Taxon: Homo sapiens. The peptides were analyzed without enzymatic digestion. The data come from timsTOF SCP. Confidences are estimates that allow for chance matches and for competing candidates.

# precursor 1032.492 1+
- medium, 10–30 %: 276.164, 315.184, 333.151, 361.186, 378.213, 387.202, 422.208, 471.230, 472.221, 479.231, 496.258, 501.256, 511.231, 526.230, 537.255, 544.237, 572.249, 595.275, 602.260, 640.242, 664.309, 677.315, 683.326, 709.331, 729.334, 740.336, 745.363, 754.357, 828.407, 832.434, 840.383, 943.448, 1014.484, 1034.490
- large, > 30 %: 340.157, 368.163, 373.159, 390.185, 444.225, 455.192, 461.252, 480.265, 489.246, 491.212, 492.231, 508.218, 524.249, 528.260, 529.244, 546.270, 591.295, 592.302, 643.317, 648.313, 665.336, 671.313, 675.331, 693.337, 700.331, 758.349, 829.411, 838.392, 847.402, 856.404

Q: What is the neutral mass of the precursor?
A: The value is 1031.485 Da, the product of (m/z − 1.00728) and 1.

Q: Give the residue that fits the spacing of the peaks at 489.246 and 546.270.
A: The difference is 57.024, which corresponds to glycine (G), residue mass 57.021.

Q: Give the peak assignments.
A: 340.16 y(3), 544.24 y(5), 643.32 y(6), 700.33 y(7), 847.40 y(8), 333.15 b(3), 390.19 b(4), 489.25 b(5), 546.27 b(6), 693.34 b(7), 856.40 b(8), 943.45 b(9), 526.23 y(5)-18, 829.41 y(8)-18, 471.23 b(5)-18, 472.22 b(5)-17, 528.26 b(6)-18, 529.24 b(6)-17, 675.33 b(7)-18, 838.39 b(8)-18, 461.25 a(5), 665.34 a(7), 828.41 a(8), 1014.48 p-18, 361.19 int FGVG, 368.16 int GFY, 455.19 int GFYS

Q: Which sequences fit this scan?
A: GQFGVGFYSA, probability 0.99

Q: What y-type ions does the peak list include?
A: y3, y5, y6, y7 and y8.

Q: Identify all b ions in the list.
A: b3, b4, b5, b6, b7, b8 and b9.